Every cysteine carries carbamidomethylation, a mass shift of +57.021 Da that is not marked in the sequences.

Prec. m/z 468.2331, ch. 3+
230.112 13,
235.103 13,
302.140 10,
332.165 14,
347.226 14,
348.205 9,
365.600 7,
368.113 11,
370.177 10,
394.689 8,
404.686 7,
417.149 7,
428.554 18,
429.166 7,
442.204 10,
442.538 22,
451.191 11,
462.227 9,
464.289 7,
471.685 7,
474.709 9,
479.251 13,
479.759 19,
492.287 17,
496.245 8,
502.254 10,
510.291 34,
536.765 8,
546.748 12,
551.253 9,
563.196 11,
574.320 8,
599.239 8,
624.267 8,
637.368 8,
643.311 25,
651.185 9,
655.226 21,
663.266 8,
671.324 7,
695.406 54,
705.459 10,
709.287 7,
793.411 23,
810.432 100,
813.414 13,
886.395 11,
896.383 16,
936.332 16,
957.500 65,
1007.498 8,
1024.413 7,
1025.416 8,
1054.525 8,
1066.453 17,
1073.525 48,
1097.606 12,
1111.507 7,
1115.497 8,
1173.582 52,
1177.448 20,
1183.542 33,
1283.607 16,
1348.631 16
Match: TQTDFDGKYSIK, near certain
Modified residues: none
Molecular formula: C62H95N15O22
Theoretical neutral mass: 1401.6776 Da
Precursor mass error: -0.1 ppm
Intensity explained: 42%
Backbone bonds with an ion: 7 of 11
Precursor neutral mass: 1401.677 Da
Fragment ions:
230.112 → b2
347.226 → y3
348.205 → y6++
429.166 → b4-NH3
462.227 → precursor-H2O+++
479.251 → y8++
492.287 → y4-H2O
510.291 → y4
536.765 → y9++
695.406 → y6
793.411 → y7-NH3
810.432 → y7
957.500 → y8
1054.525 → y9-H2O
1173.582 → y10
1283.607 → y11-H2O

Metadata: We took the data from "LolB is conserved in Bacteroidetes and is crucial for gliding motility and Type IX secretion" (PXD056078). Source species: Flavobacterium johnsoniae. The protease here was trypsin. Analysis was carried out on timsTOF Pro.